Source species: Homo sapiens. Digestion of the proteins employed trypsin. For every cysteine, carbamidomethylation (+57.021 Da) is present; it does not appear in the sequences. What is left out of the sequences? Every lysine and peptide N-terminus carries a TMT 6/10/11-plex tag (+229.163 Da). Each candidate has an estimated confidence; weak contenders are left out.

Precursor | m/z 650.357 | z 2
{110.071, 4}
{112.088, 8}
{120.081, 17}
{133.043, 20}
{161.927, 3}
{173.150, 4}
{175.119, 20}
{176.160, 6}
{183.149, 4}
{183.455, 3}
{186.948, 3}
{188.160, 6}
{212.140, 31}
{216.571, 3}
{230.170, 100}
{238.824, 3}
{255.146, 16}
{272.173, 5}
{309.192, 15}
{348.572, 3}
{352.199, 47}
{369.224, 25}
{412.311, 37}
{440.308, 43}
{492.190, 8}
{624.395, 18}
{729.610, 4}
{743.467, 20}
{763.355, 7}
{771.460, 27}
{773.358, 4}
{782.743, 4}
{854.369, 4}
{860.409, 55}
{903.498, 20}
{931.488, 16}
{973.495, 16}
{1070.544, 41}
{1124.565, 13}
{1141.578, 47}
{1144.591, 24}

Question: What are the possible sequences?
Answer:
#1 PLPSFCPPR, probability 99%

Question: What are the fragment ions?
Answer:
mz,ion
175.119,y1+
272.173,y2+
369.224,y3+
763.355,y6+
860.409,y7+
973.495,y8+
440.308,b2+
624.395,b4+
771.460,b5+
931.488,b6+
255.146,y2-NH3+
352.199,y3-NH3+
412.311,a2+
743.467,a5+
903.498,a6+
492.190,internal PSFC
112.088,R-NH3 immonium
120.081,F immonium
133.043,C(cam) immonium
230.170,intact tag

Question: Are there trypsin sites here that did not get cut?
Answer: None present.

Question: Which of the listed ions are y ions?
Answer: y1, y2, y3, y6, y7 and y8.

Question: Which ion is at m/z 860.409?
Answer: m/z 860.409, ion y7+, the last 7 residues (PSFCPPR), charge 1+.